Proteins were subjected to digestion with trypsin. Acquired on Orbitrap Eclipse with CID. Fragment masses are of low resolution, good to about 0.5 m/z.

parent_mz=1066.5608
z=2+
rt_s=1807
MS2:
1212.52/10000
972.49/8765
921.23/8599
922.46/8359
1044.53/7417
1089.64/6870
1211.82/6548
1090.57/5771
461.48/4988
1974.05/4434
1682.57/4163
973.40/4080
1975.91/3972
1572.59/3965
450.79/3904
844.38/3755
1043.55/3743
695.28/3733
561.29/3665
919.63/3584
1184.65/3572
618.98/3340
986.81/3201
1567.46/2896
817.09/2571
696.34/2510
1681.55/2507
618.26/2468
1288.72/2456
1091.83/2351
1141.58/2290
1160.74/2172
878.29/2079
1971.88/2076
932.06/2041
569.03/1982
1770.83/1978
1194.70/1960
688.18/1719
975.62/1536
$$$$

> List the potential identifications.
(+304.21)-GQAGPEGAAPAPEEDK(+304.21) (99%)

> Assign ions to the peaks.
- b3, 561.29
- b4, 618.26
- y3, 695.28
- b6, 844.38
- y5, 921.23
- b8, 972.49
- b8+i, 973.40
- y6-NH3, 975.62
- b9, 1043.55
- y7, 1089.64
- y7+i, 1090.57
- y8, 1160.74
- b11-NH3, 1194.70
- b11, 1211.82
- y10, 1288.72
- b15, 1681.55
- y15, 1770.83

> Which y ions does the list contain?
y3, y5, y7, y8, y10 and y15.

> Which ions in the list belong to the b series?
b3, b4, b6, b8, b9, b11 and b15.

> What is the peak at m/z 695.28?
The peak at m/z 695.28 comes from y3, that is, the last 3 residues (EDK), charge 1+.

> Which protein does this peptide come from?
Hypoxia up-regulated protein 1 (Hyou1, Q9JKR6), residues 670 to 685.